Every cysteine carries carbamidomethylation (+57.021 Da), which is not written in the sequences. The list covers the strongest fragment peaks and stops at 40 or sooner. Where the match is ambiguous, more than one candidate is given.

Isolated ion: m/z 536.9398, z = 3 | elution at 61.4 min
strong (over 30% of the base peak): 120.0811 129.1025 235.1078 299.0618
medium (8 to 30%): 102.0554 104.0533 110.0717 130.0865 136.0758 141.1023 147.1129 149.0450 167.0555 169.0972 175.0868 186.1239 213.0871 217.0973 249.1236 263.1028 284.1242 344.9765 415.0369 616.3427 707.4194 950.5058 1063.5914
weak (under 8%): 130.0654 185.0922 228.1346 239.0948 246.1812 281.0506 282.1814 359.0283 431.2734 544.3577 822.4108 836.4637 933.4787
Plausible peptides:
#1 DFDPAINEYLQRK (confidence 99%)
Formula: C72H109N19O23 | Calculated monoisotopic mass: 1607.7944 Da | Mass error: +2.0 ppm | Bond coverage: 9 of 12 | Neutral mass: 1607.798 Da
Marked peaks: 147.1129 y1; 431.2734 y3; 544.3577 y4; 707.4194 y5; 836.4637 y6; 950.5058 y7; 1063.5914 y8; 616.3427 y10^2; 263.1028 b2; 129.1025 y1-18; 130.0865 y1-17; 933.4787 y7-17; 235.1078 a2; 141.1023 int(PA-28); 169.0972 int(PA); 185.0922 int(DP-28); 213.0871 int(DP); 228.1346 int(IN); 282.1814 int(PAI); 284.1242 int(DPA); 102.0554 immonium E; 120.0811 immonium F; 136.0758 immonium Y

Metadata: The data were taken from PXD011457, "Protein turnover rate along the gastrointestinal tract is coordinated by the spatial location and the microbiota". Organism: Mus musculus. Experimental condition: fraction: SAX fraction pH 3. Cleaved with trypsin. Note that fragmentation was by HCD.